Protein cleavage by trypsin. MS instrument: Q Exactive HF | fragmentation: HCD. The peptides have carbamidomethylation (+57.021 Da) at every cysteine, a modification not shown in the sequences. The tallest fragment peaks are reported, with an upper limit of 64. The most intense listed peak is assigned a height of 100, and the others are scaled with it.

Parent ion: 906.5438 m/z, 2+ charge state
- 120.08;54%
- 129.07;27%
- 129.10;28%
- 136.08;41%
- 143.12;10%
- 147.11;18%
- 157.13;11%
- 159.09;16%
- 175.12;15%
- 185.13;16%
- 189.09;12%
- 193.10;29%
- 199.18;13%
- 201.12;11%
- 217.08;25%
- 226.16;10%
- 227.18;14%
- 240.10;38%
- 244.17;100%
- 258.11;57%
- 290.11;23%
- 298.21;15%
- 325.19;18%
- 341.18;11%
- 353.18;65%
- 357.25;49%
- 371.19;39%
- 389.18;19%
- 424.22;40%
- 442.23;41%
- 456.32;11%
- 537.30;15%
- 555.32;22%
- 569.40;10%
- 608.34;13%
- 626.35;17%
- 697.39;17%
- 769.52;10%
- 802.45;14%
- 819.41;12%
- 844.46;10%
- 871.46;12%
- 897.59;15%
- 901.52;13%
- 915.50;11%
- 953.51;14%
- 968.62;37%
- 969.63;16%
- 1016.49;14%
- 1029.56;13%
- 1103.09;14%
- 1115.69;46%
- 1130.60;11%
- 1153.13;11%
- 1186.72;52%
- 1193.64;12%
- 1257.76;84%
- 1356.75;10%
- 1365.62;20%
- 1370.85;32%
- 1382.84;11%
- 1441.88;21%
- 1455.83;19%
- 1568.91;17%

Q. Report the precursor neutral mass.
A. Applying (m/z − 1.00728) × 2 yields 1811.073 Da.

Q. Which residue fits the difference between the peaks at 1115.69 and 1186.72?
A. With a residue mass of 71.04, alanine (A) matches the gap of 71.03.

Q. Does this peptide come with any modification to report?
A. None to report.

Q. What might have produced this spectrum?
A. EQLAIAAFAQSLLVIPK
How sure: high
Other possibilities: none

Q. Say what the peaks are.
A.
244.17: y2
1257.76: y12
353.18: b3-H2O
258.11: b2
120.08: immonium F
1186.72: y11
357.25: y3
1115.69: y10
442.23: b4
424.22: b4-H2O
371.19: b3
240.10: b2-H2O
968.62: y9
1370.85: y13
129.10: y1-H2O
555.32: b5
1441.88: y14
1455.83: b14
147.11: y1
1568.91: b15
626.35: b6
697.39: b7
185.13: int. LA
298.21: int. LAI
537.30: b5-H2O
227.18: int. LL
608.34: b6-H2O
199.18: int. LL-CO
456.32: y4
157.13: int. LA-CO
201.12: int. SL
1130.60: b11
915.50: b9
844.46: b8
569.40: y5
769.52: y7
1356.75: b13
226.16: y2-H2O

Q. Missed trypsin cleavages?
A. None present.

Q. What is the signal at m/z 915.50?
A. The signal at m/z 915.50 is annotated b9: the first 9 residues (EQLAIAAFA), charge 1+.

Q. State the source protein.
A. T-complex protein 1 subunit alpha (101742382, A0A8R2AFN9), residues 437 to 453.

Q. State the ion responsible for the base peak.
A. Ion: y2. m/z: 244.17. Corresponds to the last 2 residues (PK), charge 1+.